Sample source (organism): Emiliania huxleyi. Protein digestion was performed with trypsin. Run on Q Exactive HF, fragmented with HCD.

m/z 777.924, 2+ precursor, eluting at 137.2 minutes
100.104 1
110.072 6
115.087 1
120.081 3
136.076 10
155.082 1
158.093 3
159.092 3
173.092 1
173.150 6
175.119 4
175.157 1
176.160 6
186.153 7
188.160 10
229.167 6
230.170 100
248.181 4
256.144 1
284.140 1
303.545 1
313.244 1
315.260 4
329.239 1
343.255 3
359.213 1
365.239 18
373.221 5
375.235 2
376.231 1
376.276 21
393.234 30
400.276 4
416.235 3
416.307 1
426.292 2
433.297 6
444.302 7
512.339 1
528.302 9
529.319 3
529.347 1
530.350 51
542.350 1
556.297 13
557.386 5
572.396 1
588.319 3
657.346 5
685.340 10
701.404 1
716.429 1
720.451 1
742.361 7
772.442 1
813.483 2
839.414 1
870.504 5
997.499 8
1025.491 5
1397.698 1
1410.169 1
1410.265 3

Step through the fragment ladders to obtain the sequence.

Since the precursor at m/z 777.924 has charge 2+, its neutral mass is 1553.833 Da.

y ladder, read from the C-terminal end, beginning with water plus a proton (19.018):
y1 376.276: +357.258 = K(+229.16)
y2 433.297: +57.021 = G
y3 530.350: +97.053 = P
y4 716.429: +186.079 = W
y5 813.483: +97.054 = P
y6 870.504: +57.021 = G
Beyond the last y ion, up to the whole peptide (MH+): 684.34 = residues not identified by this step

b series, read from the N-terminus, starting from a proton (1.007):
b1 393.234: +392.227 = Y with the terminal +229.16
b2 556.297: +163.063 = Y
b3 685.340: +129.043 = E
b4 742.361: +57.021 = G
b5 839.414: +97.053 = P
b6 1025.491: +186.077 = W
Beyond the last b ion, up to the whole peptide (MH+, less water): 511.34 = residues not identified by this step

The matched sequence, [+229.1629]-YYEGPWPGK[+229.1629], has a theoretical mass of 1553.828 Da.

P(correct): 99%
Explained peaks:
  230.170 intact tag
  530.350 y3
  393.234 b1
  376.276 y1
  365.239 a1
  556.297 b2
  136.076 immonium Y
  685.340 b3
  528.302 a2
  997.499 a6
  742.361 b4
  433.297 y2
  657.346 a3
  870.504 y6
  1025.491 b6
  159.092 immonium W
  813.483 y5
  155.082 GP internal
  716.429 y4
  284.140 PW internal
  256.144 PW-CO internal
  839.414 b5
  512.339 y3-H2O